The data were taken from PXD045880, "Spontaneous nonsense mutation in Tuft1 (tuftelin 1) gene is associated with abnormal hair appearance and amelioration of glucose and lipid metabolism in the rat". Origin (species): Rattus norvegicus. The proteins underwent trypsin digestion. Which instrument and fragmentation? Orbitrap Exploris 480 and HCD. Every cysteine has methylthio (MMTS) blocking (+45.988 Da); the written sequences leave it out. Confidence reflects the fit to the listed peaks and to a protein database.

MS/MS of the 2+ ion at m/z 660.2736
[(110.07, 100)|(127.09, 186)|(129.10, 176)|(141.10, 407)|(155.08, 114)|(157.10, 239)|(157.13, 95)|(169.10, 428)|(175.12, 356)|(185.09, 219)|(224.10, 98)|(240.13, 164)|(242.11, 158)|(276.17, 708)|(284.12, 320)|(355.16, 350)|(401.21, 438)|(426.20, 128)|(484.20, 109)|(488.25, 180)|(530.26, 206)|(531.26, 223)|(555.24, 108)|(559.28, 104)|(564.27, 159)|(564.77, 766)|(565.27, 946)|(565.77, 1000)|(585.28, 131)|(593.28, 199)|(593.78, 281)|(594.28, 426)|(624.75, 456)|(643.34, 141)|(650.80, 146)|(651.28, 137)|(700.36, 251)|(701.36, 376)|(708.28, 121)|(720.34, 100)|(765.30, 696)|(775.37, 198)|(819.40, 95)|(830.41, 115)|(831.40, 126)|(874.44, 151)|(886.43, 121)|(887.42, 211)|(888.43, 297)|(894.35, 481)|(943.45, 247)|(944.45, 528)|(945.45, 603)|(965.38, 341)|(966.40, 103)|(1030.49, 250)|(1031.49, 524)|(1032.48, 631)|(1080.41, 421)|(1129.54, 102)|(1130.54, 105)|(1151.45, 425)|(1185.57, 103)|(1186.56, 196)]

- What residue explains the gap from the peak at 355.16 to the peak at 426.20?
  Observed difference: 71.04. Matching residue: alanine (A). Residue mass: 71.04.

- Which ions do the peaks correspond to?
  175.12  y1 +R
276.17  y2 +T
488.25  y4 +PD
559.28  y5 +A
708.28  y6 +C
765.30  y7 +G
894.35  y8 +E
965.38  y9 +A
1080.41  y10 +D
1151.45  y11 +A
624.75  y12++ +P
169.10  b2 +AP
240.13  b3 +A
355.16  b4 +D
426.20  b5 +A
555.24  b6 +E
141.10  a2
284.12  internal PAD
484.20  internal PADAE

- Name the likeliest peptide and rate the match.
  #1 APADAEGCAPDTR 0.99

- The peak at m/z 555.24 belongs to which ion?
  The m/z 555.24 peak is b6, meaning the first 6 residues (APADAE), charge 1+.

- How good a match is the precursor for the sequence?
  Computed m/z 660.2714, giving +3.4 ppm error.

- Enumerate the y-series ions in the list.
  y1, y2, y4, y5, y6, y7, y8, y9, y10, y11 and y12.

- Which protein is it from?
  Ring finger protein 149 (Rnf149, D3ZI66), residues 81 to 93.